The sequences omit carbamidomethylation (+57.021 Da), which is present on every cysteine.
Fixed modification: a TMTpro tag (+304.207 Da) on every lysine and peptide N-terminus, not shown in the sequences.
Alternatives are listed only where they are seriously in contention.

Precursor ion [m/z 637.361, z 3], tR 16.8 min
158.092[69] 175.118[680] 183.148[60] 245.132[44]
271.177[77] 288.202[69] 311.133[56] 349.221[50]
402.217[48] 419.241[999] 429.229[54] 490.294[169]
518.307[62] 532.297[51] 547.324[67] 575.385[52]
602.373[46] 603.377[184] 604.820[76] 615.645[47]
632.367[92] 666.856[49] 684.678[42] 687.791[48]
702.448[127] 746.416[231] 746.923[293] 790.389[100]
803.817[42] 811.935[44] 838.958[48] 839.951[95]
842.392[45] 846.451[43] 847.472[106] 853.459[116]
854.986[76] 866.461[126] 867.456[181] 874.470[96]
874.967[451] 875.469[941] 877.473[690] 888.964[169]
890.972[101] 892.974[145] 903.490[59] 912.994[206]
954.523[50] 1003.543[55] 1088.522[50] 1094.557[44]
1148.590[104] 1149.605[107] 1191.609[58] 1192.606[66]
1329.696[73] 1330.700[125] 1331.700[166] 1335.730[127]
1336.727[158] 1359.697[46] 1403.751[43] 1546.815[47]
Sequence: GQLVPLETVLDMLR with a sodium ion in place of a proton (+21.982 Da) (unlocalised)
Posterior probability: 90%
From protein: Adenylate kinase isoenzyme 1 (AK1, P00568)
Taxon: Homo sapiens
Observed mass: 1909.061 Da
Annotation:
158.092[69](y(1)-NH3) 175.118[680](y(1)) 183.148[60](unknown) 245.132[44](unknown)
271.177[77](y(2)-NH3) 288.202[69](y(2)) 311.133[56](unknown) 349.221[50](unknown)
402.217[48](y(3)-NH3) 419.241[999](y(3)) 429.229[54](unknown) 490.294[169](b(2))
518.307[62](unknown) 532.297[51](unknown) 547.324[67](unknown) 575.385[52](a(3))
602.373[46](unknown) 603.377[184](b(3)) 604.820[76](y(10)++) 615.645[47](unknown)
632.367[92](unknown) 666.856[49](unknown) 684.678[42](unknown) 687.791[48](unknown)
702.448[127](b(4)) 746.416[231](y(6)) 746.923[293](unknown) 790.389[100](unknown)
803.817[42](unknown) 811.935[44](unknown) 838.958[48](unknown) 839.951[95](unknown)
842.392[45](unknown) 846.451[43](unknown) 847.472[106](y(7)) 853.459[116](unknown)
854.986[76](unknown) 866.461[126](unknown) 867.456[181](unknown) 874.470[96](unknown)
874.967[451](unknown) 875.469[941](unknown) 877.473[690](unknown) 888.964[169](unknown)
890.972[101](unknown) 892.974[145](unknown) 903.490[59](unknown) 912.994[206](unknown)
954.523[50](unknown) 1003.543[55](unknown) 1088.522[50](unknown) 1094.557[44](y(9)-NH3)
1148.590[104](unknown) 1149.605[107](unknown) 1191.609[58](y(10)-NH3) 1192.606[66](y(10)-NH3 isotope)
1329.696[73](unknown) 1330.700[125](unknown) 1331.700[166](unknown) 1335.730[127](unknown)
1336.727[158](unknown) 1359.697[46](unknown) 1403.751[43](y(12)-NH3) 1546.815[47](unknown)

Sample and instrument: The sample material stems from Homo sapiens. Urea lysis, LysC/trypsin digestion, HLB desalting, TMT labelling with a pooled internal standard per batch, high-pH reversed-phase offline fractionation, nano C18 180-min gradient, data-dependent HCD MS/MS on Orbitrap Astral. The sample: run type: fraction series; material: spinal cord tissue; extract: high-pH reversed-phase peptide fraction; fraction: 25. Enzyme used for proteolysis: trypsin. Instrument: Orbitrap Astral, HCD.